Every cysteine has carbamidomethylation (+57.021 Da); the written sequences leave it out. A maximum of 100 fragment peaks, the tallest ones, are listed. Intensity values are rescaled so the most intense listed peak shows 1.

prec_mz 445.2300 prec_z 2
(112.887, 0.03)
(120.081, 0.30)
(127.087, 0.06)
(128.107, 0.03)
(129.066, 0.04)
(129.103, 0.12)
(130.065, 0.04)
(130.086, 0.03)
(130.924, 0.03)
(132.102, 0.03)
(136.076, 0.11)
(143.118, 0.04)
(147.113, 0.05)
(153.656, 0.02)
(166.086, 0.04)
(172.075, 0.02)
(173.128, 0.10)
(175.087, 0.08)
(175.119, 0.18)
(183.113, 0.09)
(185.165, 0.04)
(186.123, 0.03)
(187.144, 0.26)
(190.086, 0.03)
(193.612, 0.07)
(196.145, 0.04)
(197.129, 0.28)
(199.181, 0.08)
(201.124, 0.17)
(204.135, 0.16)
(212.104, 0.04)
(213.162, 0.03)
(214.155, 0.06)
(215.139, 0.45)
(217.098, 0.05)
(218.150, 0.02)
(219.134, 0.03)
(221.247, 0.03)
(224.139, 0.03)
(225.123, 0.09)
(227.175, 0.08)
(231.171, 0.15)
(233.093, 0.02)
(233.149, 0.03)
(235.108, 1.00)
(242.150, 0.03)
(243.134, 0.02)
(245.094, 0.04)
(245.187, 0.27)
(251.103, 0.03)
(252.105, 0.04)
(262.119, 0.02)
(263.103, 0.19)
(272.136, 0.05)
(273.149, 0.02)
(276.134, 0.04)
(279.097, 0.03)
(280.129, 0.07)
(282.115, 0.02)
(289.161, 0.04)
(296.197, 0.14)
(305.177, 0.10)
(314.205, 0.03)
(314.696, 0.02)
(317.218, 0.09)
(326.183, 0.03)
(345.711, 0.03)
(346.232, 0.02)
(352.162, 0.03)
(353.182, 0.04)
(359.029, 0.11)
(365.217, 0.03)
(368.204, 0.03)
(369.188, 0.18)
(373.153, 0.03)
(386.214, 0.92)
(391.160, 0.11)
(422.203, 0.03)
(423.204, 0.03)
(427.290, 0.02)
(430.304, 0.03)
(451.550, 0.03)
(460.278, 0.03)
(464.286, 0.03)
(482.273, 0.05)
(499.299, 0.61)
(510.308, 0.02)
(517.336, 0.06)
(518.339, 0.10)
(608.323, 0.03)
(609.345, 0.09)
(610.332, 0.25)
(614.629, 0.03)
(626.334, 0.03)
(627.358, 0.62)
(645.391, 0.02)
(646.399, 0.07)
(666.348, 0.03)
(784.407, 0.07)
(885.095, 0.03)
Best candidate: DFQLPNR (99%)
Molecular formula: C39H60N12O12; Precursor error: +0.1 ppm; Measured neutral mass: 888.445 Da; Termini: one end was not made by the enzyme; Residues the ladder does not order: D1-F2
Assignments: 175.12 [y1], 289.16 [y2], 386.21 [y3], 499.30 [y4], 627.36 [y5], 263.10 [b2], 391.16 [b3], 272.14 [y2-NH3], 368.20 [y3-H2O], 369.19 [y3-NH3], 482.27 [y4-NH3], 610.33 [y5-NH3], 245.09 [b2-H2O], 373.15 [b3-H2O], 235.11 [a2], 212.10 [int. PN], 214.16 [int. QL-CO], 242.15 [int. QL], 276.13 [int. FQ], 120.08 [immonium F]

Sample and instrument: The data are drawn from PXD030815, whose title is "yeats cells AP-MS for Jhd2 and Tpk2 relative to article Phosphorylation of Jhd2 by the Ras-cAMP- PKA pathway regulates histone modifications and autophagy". The sample was taken from Saccharomyces cerevisiae. Recorded for this sample: material: affinity-purified protein complexes from cell lysate; medium: YPD rich medium; time: grown to OD600 1.0; extract: anti-FLAG or IgG bead affinity purification, on-bead trypsin digest. The digesting enzyme was trypsin. Instrument and fragmentation method: Q Exactive HF, HCD.